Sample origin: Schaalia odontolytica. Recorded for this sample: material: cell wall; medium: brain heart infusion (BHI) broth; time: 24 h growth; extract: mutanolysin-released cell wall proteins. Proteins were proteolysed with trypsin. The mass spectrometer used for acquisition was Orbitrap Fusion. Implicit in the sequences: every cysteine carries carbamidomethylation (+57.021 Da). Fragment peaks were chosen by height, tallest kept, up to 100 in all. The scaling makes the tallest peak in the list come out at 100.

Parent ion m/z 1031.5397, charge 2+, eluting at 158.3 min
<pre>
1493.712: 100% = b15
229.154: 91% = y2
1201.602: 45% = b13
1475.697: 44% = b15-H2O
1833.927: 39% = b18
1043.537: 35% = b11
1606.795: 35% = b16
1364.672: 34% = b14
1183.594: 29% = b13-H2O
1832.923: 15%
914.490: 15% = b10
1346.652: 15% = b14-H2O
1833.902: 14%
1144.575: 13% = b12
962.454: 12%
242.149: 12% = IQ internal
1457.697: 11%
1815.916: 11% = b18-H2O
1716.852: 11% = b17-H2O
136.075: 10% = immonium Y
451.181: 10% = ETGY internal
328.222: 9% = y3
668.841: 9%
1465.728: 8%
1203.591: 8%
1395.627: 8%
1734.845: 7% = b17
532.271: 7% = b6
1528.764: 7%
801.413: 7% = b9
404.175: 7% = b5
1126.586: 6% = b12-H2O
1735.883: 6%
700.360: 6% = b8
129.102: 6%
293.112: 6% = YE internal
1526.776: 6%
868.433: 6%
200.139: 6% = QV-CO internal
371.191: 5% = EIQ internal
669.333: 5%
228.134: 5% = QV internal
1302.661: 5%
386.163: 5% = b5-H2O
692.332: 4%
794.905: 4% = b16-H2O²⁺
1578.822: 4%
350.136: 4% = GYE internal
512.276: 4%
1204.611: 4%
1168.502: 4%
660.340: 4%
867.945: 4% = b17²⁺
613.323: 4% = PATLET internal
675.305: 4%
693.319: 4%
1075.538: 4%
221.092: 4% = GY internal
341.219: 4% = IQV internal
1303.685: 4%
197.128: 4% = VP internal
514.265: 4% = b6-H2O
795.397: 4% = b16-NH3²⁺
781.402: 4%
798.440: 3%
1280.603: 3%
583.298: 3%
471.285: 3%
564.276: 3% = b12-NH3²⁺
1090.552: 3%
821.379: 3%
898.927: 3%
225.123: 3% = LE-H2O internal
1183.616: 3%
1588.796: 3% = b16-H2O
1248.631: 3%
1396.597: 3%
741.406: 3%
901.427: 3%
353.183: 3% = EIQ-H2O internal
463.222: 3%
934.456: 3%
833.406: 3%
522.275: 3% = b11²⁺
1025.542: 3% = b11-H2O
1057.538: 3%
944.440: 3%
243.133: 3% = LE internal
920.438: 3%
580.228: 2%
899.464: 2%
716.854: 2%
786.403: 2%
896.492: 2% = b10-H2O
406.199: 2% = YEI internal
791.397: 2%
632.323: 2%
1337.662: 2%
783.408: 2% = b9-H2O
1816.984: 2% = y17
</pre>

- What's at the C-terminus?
  Leucine or isoleucine [L/I].

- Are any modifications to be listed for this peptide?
  None.

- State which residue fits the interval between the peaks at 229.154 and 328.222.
  The match is valine (V): gap 99.068, residue mass 99.068.

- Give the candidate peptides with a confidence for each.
  #1 SSAGTKPATLETGYEIQVPL, 99%

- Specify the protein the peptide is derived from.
  Elongation factor P (efp, A0A6N2TGE9), residues 145 to 164.

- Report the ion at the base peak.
  Assignment for m/z 1493.712: b15, i.e. the first 15 residues (SSAGTKPATLETGYE), charge 1+.